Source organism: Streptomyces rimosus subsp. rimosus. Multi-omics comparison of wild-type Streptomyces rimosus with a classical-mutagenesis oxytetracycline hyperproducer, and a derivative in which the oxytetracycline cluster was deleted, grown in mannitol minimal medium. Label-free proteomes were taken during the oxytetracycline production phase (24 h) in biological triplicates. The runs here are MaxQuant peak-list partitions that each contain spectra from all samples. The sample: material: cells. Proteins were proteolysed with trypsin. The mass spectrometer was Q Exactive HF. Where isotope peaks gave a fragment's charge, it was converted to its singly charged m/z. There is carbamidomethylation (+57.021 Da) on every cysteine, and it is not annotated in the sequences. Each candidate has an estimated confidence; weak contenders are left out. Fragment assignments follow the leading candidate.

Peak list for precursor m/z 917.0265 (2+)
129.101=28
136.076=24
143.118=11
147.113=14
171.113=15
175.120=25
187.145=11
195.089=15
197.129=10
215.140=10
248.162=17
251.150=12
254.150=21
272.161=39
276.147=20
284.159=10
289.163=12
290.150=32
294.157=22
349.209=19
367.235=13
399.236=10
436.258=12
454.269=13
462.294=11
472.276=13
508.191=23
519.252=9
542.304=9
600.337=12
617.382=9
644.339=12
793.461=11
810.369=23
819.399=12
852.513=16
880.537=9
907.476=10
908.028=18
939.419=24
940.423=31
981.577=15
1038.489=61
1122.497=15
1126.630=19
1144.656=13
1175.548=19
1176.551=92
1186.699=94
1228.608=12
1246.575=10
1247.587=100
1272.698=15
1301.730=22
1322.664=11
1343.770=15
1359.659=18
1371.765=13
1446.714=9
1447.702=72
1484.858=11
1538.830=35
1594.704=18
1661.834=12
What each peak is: y1 +K 147.11 | y2 +T 248.16 | y3 +T 349.21 | y4 +L 462.29 | y15++ 852.51 | b3 +EIR 399.24 | b8 880.54 | b9 +T 981.58 | b10 +Y 1144.66 | b11 +Q 1272.70 | b12 +V 1371.77 | b13 +L 1484.86 | b14++ +T 793.46 | y1-H2O 129.10 | b10-H2O 1126.63 | a2 215.14 | a12 1343.77 | parent-H2O++ 908.03 | Y immonium 136.08
Call: EIRPVTIATYQVLTTK, very strong, 99%
Mods: none | Matched intensity: 21% | Cleavages seen: 10 of 15 | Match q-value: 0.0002 | Order not shown by the fragments: I2-R3, P4-A8